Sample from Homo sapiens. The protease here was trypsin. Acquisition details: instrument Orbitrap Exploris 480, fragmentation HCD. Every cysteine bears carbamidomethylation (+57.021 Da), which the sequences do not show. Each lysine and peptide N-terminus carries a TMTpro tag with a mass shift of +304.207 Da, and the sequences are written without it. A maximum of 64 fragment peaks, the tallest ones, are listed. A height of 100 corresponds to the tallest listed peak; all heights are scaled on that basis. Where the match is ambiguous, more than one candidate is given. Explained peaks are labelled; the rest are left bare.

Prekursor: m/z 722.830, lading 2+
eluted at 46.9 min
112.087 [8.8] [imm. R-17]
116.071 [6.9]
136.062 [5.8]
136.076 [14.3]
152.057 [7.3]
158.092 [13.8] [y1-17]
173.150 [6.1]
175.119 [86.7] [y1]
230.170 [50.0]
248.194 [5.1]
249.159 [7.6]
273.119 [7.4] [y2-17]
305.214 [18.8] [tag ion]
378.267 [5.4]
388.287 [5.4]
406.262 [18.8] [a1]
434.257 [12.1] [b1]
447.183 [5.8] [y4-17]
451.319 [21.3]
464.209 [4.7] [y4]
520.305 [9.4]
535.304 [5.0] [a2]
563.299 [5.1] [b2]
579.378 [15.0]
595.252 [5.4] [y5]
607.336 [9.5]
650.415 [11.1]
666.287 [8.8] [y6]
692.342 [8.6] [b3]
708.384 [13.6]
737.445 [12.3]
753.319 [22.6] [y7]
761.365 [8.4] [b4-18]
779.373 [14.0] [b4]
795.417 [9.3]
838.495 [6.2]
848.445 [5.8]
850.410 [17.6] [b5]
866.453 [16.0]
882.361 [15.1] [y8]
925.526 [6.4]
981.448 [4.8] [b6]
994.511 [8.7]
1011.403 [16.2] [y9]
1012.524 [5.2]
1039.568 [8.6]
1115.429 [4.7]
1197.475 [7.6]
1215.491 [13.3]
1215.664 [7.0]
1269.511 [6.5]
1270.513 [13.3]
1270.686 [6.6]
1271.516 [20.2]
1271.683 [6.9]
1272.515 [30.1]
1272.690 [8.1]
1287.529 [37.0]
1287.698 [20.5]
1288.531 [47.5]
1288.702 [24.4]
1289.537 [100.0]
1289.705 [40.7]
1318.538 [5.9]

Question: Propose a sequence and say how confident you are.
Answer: EEESAMSSDR
Assignment confidence: 99%
Another precursor seems to contribute: TNSTSAQK/2 at m/z 722.92, with 451.32 [y1], 520.31 [b2], 579.38 [y2], 607.34 [b3], 650.42 [y3], 708.38 [b4], 737.45 [y4], 795.42 [b5], 838.50 [y5], 866.45 [b6], 925.53 [y6], 994.51 [b7], 1039.57 [y7]